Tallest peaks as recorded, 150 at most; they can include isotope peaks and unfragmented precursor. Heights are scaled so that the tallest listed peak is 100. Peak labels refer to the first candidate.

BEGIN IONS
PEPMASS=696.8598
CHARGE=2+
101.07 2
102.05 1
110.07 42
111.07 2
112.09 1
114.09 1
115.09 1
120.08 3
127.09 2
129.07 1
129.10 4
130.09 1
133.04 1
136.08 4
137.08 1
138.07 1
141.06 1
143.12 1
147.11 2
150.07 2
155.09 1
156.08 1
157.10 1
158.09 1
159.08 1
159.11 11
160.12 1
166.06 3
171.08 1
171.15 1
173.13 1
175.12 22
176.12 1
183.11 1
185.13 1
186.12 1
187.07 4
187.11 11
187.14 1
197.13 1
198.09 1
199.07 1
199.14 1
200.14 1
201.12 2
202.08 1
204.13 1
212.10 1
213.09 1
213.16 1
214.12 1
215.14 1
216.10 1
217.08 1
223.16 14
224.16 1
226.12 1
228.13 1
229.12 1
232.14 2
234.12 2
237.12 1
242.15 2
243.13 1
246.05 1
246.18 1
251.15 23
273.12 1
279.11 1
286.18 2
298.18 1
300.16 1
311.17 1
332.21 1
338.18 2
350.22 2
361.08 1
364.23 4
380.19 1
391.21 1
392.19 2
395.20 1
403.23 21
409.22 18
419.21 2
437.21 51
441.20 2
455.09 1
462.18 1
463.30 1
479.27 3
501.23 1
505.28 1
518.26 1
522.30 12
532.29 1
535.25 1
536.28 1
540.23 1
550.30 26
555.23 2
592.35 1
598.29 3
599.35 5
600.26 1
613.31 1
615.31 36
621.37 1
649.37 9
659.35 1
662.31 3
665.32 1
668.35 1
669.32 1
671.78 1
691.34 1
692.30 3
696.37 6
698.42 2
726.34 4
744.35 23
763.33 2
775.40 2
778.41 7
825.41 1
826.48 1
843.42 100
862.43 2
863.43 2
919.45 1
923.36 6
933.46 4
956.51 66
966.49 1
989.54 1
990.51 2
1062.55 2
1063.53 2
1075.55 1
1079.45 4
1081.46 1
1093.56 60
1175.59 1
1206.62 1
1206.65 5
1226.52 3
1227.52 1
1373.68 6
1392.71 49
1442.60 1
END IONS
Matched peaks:
175.12: y1
403.23: y3
518.26: y4
615.31: y5
744.35: y6
843.42: y7
956.51: y8
1093.56: y9
1206.65: y10
668.35: y11++
187.07: b2
300.16: b3
437.21: b4
550.30: b5
649.37: b6
778.41: b7
158.09: y1-NH3
273.12: y2-NH3
501.23: y4-NH3
598.29: y5-NH3
726.34: y6-H2O
825.41: y7-H2O
1075.55: y9-H2O
532.29: b5-H2O
159.08: a2
409.22: a4
522.30: a5
621.37: a6
1392.71: parent
201.12: int VE-CO
213.09: int PD
213.16: int IV
215.14: int EI-CO
223.16: int IH-CO
229.12: int VE
243.13: int EI
251.15: int IH
350.22: int HIV
364.23: int IHI
380.19: int EIH
441.20: int VEPD
463.30: int IHIV
102.05: immonium E
110.07: immonium H
112.09: immonium R-NH3
111.07: immonium H iso1
176.12: y1 iso1
224.16: int IH-CO iso1
ID: GEIHIVEPDLDR
Estimated confidence: 99%
Mods: none | Elemental formula: C60H97N17O21 | Precursor mass error: +0.4 ppm | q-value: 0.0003 | Neutral mass: 1391.705 Da

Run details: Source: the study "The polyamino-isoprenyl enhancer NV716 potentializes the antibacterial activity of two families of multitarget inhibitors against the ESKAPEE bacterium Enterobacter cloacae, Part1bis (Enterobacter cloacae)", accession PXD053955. Sample: Enterobacter cloacae. Recorded for this sample: strain: ATCC 23355; material: cell lysate; extract: streptavidin enrichment of click-labelled proteins. Digest: trypsin. Mass spectrometer: Q Exactive Plus. Fragments with a clear isotope pattern were recalculated as singly charged ions.